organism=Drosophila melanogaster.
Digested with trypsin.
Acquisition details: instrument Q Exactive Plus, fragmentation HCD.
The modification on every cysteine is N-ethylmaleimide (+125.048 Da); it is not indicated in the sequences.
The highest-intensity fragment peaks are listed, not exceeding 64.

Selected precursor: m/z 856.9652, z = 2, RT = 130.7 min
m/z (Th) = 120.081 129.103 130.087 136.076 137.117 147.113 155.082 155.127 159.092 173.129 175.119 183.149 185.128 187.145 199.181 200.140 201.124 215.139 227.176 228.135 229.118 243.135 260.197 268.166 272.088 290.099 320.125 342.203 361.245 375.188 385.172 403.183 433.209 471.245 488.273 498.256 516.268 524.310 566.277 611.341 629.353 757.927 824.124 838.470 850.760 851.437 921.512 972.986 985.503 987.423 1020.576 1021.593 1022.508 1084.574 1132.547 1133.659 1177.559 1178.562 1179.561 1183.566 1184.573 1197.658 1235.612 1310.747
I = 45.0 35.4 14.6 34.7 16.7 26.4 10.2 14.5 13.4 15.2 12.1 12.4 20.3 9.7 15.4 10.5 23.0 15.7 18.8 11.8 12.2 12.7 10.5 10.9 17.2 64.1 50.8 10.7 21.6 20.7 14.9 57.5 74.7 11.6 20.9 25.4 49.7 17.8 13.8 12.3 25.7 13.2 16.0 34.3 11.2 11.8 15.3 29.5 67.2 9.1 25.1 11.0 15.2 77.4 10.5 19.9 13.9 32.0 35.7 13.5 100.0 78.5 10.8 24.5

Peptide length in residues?
It has 15 residues.

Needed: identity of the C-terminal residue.
K (lysine).

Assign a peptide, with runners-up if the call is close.
SSDLLLVM(ox)SNLYTLK
Estimated confidence: near certain
Other candidates: -

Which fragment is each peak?
y10 (1197.658), y9 (1084.574), y8 (985.503), b3 (290.099), b4 (403.183), b5 (516.268), y1-H2O (129.103), immonium Y (136.076), y7 (838.470), y1 (147.113), b6 (629.353), b5-H2O (498.256), y9-CH4SO (1020.576), y11 (1310.747), internal DL-CO (201.124), y3 (361.245), a5 (488.273), a4 (375.188), y10-CH4SO (1133.659), internal LL (227.176), y4 (524.310), b3-H2O (272.088), internal TL (215.139), internal LL-CO (199.181), y8-CH4SO (921.512), b4-H2O (385.172), y1-NH3 (130.087), b6-H2O (611.341), internal DL (229.118), internal NL (228.135), internal DLL (342.203), internal NL-CO (200.140), y2 (260.197), internal TL-CO (187.145)

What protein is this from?
UTP--glucose-1-phosphate uridylyltransferase (Ugp, Q9VSW1), residues 409 to 423 (other genes whose proteins hold it: 1).

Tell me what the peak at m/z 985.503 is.
Peak m/z 985.503 -> y8: the last 8 residues (MSNLYTLK), charge 1+.

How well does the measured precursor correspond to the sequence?
Taking 856.9606 as the calculated m/z, the error equals +5.4 ppm.